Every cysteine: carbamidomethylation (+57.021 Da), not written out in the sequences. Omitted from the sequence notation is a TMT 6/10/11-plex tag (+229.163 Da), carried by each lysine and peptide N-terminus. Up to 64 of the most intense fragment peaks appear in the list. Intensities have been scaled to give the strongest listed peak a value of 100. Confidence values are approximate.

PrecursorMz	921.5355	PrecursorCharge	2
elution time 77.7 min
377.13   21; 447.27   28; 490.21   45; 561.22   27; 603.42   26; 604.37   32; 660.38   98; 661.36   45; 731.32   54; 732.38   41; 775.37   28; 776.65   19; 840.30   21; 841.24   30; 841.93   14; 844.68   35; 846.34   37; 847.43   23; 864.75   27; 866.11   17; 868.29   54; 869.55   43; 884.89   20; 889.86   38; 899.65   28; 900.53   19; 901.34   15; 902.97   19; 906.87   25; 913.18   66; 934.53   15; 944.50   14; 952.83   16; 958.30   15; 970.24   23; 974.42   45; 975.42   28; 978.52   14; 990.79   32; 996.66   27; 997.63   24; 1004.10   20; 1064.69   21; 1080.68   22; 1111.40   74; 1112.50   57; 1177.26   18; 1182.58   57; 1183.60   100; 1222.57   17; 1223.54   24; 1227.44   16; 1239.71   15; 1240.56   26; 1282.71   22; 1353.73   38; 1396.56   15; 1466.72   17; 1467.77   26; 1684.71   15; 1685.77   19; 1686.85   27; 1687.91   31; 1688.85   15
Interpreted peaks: 377.13 b1, 447.27 y2, 490.21 b2, 561.22 y3, 603.42 b3, 660.38 y4, 661.36 y4 isotope, 731.32 b4, 775.37 y5, 846.34 y6, 847.43 y6 isotope, 868.29 b5, 974.42 y7, 975.42 y7 isotope, 978.52 b6-H2O, 1111.40 y8, 1112.50 y8 isotope, 1182.58 b8, 1222.57 y9-NH3, 1466.72 b11
First choice: FLLQHQADVNAK
Posterior probability: 99%
Explained intensity: 41%; Cleavages seen: 11 of 11; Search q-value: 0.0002; Protein: Ankyrin-1 (ANK1, P16157); Protein positions: 719-730; Measured neutral mass: 1841.056 Da; Order not shown by the fragments: none

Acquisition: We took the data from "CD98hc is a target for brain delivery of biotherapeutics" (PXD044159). Sample from Homo sapiens. The peptides result from digestion with trypsin. Data were collected with CID fragmentation on Orbitrap Fusion. Fragment masses are of low resolution, good to about 0.5 m/z.